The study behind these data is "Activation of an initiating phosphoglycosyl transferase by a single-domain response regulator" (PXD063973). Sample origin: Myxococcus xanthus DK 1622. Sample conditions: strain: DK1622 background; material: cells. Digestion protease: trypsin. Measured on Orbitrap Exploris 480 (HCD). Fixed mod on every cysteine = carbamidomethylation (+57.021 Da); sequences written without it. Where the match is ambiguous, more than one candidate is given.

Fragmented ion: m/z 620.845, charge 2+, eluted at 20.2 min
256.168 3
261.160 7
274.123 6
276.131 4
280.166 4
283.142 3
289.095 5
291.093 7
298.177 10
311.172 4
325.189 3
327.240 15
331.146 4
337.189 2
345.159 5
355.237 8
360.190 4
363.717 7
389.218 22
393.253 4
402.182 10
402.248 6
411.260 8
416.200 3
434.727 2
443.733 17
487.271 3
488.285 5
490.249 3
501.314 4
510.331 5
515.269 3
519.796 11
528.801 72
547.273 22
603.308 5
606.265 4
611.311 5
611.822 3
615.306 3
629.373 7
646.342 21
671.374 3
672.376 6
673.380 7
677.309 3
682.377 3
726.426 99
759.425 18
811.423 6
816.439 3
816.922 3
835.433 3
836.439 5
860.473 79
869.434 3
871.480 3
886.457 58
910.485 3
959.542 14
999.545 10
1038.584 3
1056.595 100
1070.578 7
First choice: VAAICPGAVGAVR
Certainty: 99%
Formula: C53H93N17O15S | Matched intensity: 33% | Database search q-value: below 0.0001 | Observed mass: 1239.675 Da
Marked peaks: 256.17 AAI internal, 325.19 PGAV internal, 327.24 a4, 345.16 AIC internal, 355.24 b4, 363.72 y8++, 402.25 y4, 416.20 AAIC internal, 443.73 y9++, 487.27 a5, 501.31 y5, 515.27 b5, 629.37 y7, 726.43 y8, 869.43 y9-NH3, 886.46 y9, 999.55 y10, 1070.58 y11
Probable co-eluting peptide: GQPVTLVGDEVK, 2+, precursor 621.34. Ions: 283.14 b3, 490.25 y4, 547.27 y5, 646.34 y6, 759.43 y7, 860.47 y8, 959.54 y9, 1056.60 y10